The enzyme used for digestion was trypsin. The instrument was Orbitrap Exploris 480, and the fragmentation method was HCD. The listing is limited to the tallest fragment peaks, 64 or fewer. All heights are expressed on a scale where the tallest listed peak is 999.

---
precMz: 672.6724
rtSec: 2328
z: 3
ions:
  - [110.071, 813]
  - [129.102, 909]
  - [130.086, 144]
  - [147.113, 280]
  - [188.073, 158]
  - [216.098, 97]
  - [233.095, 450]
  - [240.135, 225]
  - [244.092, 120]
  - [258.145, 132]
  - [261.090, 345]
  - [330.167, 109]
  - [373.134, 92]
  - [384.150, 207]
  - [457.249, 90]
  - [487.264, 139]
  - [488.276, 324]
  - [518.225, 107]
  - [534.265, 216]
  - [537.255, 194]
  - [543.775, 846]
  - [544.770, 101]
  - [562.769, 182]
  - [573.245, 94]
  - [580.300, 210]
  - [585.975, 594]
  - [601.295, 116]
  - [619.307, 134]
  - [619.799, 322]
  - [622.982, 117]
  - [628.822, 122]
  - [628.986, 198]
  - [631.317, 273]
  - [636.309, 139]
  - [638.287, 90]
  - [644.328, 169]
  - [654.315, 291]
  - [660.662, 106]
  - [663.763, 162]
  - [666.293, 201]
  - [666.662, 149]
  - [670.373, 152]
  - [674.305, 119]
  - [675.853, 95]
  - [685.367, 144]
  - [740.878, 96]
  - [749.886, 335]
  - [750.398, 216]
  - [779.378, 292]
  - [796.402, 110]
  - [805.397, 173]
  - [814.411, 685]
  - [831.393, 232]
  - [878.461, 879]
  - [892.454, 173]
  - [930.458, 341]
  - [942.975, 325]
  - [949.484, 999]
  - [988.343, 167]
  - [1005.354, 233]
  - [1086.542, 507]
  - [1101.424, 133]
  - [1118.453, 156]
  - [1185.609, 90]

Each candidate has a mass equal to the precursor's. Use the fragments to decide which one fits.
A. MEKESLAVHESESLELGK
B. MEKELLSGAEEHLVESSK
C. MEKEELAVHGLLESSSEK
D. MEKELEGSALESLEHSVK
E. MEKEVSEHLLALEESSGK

(C)

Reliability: 0.99
Fragment assignments:
ion	m/z
imm. H	110.071
y1-H2O	129.102
y1-NH3	130.086
y1	147.113
a2	233.095
y2-H2O	258.145
b2	261.090
internal LES	330.167
b4	518.225
b9 2+	534.265
y5	537.255
y10 2+	543.775
b10 2+	562.769
y16 3+	585.975
b11 2+	619.307
y12 2+	628.822
y17 3+	628.986
y6	666.293
precursor-H2O 3+	666.662
b12 2+	675.853
y13 2+	685.367
y14-H2O 2+	740.878
y14 2+	749.886
y7	779.378
y15-H2O 2+	805.397
y15 2+	814.411
b7	831.393
y16 2+	878.461
y8	892.454
b8	930.458
y17 2+	942.975
y9	949.484
y10	1086.542
y11	1185.609